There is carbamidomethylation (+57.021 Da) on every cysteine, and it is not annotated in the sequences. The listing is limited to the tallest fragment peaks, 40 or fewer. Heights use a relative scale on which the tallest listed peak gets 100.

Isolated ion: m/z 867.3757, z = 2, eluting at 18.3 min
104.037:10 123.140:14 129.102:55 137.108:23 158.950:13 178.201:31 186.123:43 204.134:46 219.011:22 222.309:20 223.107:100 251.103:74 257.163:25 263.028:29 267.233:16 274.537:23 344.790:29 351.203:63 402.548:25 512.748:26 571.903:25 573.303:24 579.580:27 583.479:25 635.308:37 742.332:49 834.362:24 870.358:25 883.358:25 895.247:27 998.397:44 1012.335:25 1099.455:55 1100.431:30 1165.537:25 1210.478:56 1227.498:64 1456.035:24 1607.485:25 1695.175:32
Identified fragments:
204.13 y2+ +GK
351.20 y3+ +F
883.36 y7+
998.40 y8+ +D
1099.46 y9+ +T
1227.50 y10+ +Q
742.33 y13++ +AGK
251.10 b2+ +SY
635.31 b6+
129.10 y1-H2O+
186.12 y2-H2O+
1210.48 y10-NH3+
834.36 b8-NH3+
223.11 a2+
257.16 internal KQ
ID: SYAGKQTDECNEFGK
P(correct): 99%
Modifications: only the fixed ones
Formula: C72H108N20O28S
Calculated mass: 1732.7363 Da
Precursor mass error: +0.3 ppm
Share of listed intensity explained: 56%
Cleavages seen: 7 of 14

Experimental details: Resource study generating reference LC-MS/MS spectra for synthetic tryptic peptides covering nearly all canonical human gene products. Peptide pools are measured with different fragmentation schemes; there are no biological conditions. Recorded for this sample: run type: standard. Which fragmentation method? HCD. Source: synthetic peptides.